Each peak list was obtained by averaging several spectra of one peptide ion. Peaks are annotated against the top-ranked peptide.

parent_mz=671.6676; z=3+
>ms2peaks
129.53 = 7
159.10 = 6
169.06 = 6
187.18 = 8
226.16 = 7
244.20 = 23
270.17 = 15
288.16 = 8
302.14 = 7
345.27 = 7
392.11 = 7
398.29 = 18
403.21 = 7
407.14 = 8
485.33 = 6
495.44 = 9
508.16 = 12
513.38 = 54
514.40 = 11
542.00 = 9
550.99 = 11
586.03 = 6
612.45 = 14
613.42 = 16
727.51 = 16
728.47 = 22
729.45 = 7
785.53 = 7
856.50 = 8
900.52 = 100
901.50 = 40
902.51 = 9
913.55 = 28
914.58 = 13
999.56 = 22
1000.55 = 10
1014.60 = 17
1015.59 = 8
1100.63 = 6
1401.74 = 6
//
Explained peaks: y2 +PK (244.20), y3 +T (345.27), y5 +PA (513.38), y6 +V (612.45), y7 +D (727.51), y8 +E (856.50), y9 +G (913.55), y10 +T (1014.60), y10²⁺ (508.16), b2 +RL (270.17), b3 +Q (398.29), b4 +S (485.33), b5 +Q (613.42), b6 +D (728.47), b7 +G (785.53), b8 +D (900.52), b9 +V (999.56), b10 +T (1100.63), b10²⁺ (550.99), b13 +GED (1401.74), y2-H2O (226.16), y5-H2O (495.44), b10-H2O²⁺ (542.00), y5+i (514.40), b6+i (729.45), b8+i (901.50), y9+i (914.58), b9+i (1000.55), y10+i (1015.59)
Peptide call: RLQSQDGDVTGEDVPATPK (99%)
Chemical formula: C83H137N25O33 | Calculated monoisotopic mass: 2011.9811 Da | Stretches of unproven order: R1-L2, P15-A16, P18-K19

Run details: The sample was prepared from Zea mays. Ions fragmented via HCD. Fragment masses are of low resolution, good to about 0.5 m/z.